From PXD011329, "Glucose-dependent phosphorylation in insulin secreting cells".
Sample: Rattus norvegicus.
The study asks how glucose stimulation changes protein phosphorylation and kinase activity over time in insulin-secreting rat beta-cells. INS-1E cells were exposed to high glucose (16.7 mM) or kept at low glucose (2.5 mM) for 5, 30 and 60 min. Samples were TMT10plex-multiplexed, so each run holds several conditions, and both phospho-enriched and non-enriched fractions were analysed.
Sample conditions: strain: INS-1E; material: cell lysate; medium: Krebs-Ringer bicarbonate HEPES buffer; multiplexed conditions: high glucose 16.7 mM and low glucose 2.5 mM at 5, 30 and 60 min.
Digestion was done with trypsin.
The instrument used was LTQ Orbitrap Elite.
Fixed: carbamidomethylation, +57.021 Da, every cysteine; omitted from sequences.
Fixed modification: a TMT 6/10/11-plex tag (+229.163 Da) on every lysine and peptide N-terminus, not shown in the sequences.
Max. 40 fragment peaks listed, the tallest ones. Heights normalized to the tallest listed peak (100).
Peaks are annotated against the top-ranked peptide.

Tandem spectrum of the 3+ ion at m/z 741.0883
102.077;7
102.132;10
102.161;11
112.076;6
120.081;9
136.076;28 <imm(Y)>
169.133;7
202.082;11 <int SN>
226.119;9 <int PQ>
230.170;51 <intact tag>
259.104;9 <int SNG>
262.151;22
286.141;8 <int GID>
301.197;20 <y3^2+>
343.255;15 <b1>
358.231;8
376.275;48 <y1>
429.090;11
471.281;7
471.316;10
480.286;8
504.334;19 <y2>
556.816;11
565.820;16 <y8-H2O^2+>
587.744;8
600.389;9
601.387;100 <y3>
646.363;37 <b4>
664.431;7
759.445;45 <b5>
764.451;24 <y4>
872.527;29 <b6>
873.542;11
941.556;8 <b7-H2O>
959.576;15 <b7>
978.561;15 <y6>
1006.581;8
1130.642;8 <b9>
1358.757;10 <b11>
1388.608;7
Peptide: ITSDLLSNGIDVYPQK, probability 0.99
PTMs: only the fixed ones; Formula: C94[13C]8H167N21[15N]2O31; Precursor mass error: +1.0 ppm; Intensity explained: 75%; Bonds covered: 12 of 15; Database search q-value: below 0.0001; Order taken from the database: T2-D4, N8-G9